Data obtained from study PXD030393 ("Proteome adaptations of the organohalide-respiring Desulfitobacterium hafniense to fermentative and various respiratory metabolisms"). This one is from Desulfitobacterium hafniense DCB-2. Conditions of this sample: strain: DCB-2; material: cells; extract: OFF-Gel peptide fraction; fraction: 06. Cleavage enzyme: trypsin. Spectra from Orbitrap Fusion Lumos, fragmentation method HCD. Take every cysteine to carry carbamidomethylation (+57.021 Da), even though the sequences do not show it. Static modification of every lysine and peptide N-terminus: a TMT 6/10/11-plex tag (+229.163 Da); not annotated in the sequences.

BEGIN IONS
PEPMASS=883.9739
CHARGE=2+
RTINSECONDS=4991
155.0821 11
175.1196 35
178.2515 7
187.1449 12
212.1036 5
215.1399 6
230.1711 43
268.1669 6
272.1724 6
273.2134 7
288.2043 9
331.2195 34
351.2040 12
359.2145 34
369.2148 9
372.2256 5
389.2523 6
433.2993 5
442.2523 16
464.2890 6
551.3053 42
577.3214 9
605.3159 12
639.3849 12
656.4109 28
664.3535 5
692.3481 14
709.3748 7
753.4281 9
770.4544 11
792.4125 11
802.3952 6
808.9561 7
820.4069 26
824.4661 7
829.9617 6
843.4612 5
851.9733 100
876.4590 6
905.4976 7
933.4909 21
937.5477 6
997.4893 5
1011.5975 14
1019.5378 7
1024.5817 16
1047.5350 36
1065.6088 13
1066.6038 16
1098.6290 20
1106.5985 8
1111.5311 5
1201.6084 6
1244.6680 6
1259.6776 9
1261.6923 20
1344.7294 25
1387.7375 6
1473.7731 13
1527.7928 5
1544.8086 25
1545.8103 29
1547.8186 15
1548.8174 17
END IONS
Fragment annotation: 175.1196 -> y1 +R, 288.2043 -> y2 +I, 389.2523 -> y3 +T, 656.4109 -> y6 +PGI, 770.4544 -> y7 +N, 1011.5975 -> y9 +QL, 1098.6290 -> y10 +S, 1261.6923 -> y11 +Y, 359.2145 -> b1 +E, 997.4893 -> b6, 1111.5311 -> b7 +N, 372.2256 -> y3-NH3, 639.3849 -> y6-NH3, 753.4281 -> y7-NH3, 1244.6680 -> y11-NH3, 1344.7294 -> y12-CH4SO, 442.2523 -> b2-CH4SO, 605.3159 -> b3-CH4SO, 692.3481 -> b4-CH4SO, 820.4069 -> b5-CH4SO, 933.4909 -> b6-CH4SO, 1047.5350 -> b7-CH4SO, 1201.6084 -> b9-CH4SO, 331.2195 -> a1, 851.9733 -> precursor-CH4SO 2+, 268.1669 -> int(PGI), 369.2148 -> int(PGIT), 230.1711 -> cleaved tag
Peptide call: EM[Oxidation]YSQLNPGITIR
Assignment confidence: confident
Alternative assignments: nothing close
PTMs: oxidation on M2; Formula: C74[13C]4H128N19[15N]O24S; Monoisotopic mass: 1765.9236 Da; Bond coverage: 9 of 12; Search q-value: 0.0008; Protein match: CoA-substrate-specific enzyme activase (Dhaf_2933, B8FYN3); Organism: Desulfitobacterium hafniense; Measured neutral mass: 1765.933 Da